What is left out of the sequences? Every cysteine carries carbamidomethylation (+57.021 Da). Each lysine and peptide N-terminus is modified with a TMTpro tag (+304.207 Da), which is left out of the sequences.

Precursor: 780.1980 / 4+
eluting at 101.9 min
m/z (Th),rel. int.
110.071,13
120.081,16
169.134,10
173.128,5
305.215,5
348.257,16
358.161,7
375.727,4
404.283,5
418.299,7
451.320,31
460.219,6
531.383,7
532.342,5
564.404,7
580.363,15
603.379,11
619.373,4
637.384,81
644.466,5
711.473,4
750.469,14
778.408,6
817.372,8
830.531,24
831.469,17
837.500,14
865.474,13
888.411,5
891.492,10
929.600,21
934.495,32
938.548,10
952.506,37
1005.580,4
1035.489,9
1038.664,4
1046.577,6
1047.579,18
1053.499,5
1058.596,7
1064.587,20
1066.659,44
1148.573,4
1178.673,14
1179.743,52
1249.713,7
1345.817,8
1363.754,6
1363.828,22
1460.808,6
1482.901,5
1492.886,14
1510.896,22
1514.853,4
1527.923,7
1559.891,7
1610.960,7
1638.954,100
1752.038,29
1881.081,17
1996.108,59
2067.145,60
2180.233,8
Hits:
1) ILLADVHLPSFQLEDALTSIGEK [99%]
PTMs: only the fixed ones | Calculated mass: 3116.7618 Da | Error: +0.3 ppm | Explained intensity: 70% | Order not shown by the fragments: A4-D5, P9-S10
Peak assignments: 110.07 imm. H, 120.08 imm. F, 305.22 tag ion, 358.16 int(LED), 418.30 b1, 451.32 y1, 460.22 int(PSFQ), 531.38 b2, 580.36 y2, 619.37 y3-H2O, 637.38 y3, 644.47 b3, 750.47 y4, 830.53 b5, 837.50 y5, 929.60 b6, 938.55 y6, 1038.66 a7, 1066.66 b7, 1179.74 b8, 1345.82 b10-H2O, 1363.83 b10, 1482.90 a11, 1492.89 b11-H2O, 1510.90 b11, 1610.96 a12, 1638.95 b12, 1752.04 b13, 1881.08 b14, 1996.11 b15, 2067.15 b16, 2180.23 b17

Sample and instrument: The sample was obtained from Rattus norvegicus. Sample details: material: hippocampus; time: aged (70 weeks old at start); tmt mix: ethanol gavage and water gavage rats; fraction: 12. Proteins were cut into peptides with trypsin. Instrument of acquisition: Q Exactive HF.